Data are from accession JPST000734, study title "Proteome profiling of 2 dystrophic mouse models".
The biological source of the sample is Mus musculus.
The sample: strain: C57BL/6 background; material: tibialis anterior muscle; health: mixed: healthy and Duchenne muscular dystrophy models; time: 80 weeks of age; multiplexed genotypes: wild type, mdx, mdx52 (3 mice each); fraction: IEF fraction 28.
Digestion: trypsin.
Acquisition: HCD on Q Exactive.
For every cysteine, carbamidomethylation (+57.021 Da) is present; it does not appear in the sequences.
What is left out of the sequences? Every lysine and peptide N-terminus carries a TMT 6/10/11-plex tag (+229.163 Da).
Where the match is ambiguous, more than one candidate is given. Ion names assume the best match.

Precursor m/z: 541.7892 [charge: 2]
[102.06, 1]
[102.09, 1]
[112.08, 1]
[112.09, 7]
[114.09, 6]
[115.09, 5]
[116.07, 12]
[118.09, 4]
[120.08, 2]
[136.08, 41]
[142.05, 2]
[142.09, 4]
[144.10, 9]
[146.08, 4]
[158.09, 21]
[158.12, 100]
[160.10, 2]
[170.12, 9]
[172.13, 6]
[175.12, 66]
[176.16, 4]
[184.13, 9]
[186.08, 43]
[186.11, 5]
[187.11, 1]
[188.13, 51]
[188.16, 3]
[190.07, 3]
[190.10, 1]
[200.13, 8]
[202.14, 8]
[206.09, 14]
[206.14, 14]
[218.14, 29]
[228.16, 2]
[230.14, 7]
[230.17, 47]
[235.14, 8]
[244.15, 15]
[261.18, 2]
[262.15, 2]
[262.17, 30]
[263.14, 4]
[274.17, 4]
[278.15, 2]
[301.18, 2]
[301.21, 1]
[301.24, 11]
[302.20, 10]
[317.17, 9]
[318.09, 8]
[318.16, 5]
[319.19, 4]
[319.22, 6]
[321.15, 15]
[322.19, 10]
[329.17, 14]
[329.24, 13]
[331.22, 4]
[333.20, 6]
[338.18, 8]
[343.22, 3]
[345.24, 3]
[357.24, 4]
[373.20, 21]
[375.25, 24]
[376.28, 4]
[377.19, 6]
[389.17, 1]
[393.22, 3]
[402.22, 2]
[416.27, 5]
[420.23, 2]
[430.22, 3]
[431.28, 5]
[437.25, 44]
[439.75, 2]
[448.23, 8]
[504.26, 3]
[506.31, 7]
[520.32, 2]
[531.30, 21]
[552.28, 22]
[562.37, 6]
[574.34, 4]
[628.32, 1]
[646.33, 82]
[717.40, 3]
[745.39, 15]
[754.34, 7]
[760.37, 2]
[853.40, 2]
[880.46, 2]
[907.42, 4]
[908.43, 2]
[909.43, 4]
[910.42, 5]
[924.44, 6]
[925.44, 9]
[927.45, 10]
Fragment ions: y1 +R = 175.12, y2 +Y = 338.18, y3 +V = 437.25, y4 +D = 552.28, y6 +SD = 754.34, b1 +V = 329.24, b2 +S = 416.27, b3 +D = 531.30, b4 +D = 646.33, b5 +V = 745.39, y1-NH3 = 158.09, y2-NH3 = 321.15, y3-NH3 = 420.23, b4-H2O = 628.32, a1 = 301.24, a5 = 717.40, int SDD = 318.09, imm. R-NH3 = 112.09, imm. Y = 136.08, intact tag = 230.17
Match: VSDDVYR (confidence 0.99)
Modified residues: only the fixed ones
Molecular formula: C44[13C]4H76N11[15N]O16
Calculated monoisotopic mass: 1081.5607 Da
Explained intensity: 40%
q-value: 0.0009
Source protein: Carnitine O-acetyltransferase (Crat, P47934)
Species: Mus musculus